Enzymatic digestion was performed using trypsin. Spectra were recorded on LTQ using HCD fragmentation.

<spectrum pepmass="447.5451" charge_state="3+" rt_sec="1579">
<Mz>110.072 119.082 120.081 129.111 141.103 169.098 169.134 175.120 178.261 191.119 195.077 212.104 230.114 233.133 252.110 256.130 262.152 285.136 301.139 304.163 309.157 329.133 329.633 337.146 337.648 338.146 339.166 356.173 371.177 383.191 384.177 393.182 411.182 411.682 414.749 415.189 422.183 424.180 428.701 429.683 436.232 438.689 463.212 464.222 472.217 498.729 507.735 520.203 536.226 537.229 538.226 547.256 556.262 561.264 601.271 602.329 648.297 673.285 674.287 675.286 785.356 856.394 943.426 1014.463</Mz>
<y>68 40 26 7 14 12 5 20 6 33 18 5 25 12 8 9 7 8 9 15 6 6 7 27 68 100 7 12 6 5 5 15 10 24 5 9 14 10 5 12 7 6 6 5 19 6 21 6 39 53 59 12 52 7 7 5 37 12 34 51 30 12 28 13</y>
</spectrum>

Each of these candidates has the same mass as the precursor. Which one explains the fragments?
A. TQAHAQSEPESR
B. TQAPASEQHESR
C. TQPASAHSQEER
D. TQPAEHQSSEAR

C
Ion types: b and y; matched: 4 for A, 8 for B, 13 for C and 8 for D.

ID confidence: 0.99
Fragment assignments: immonium H (110.072), y5 (648.297), y6 (785.356), y8 (943.426), b2 (230.114), y9++ (507.735), y1 (175.120), y8++ (472.217), y2 (304.163), y6++ (393.182), y9 (1014.463), y7 (856.394), y10-H2O++ (547.256), int(PAS) (256.130), y4 (561.264), y9-H2O++ (498.729), y8-H2O++ (463.212), b3-H2O (309.157), y10+++ (371.177), y6-H2O++ (384.177), y7++ (428.701), b2-H2O (212.104)
Looks chimeric with: AFHNSC[+57.0215]R (2+, m/z 446.20): b3 (356.173), y3 (422.183), y4 (536.226), y5 (673.285)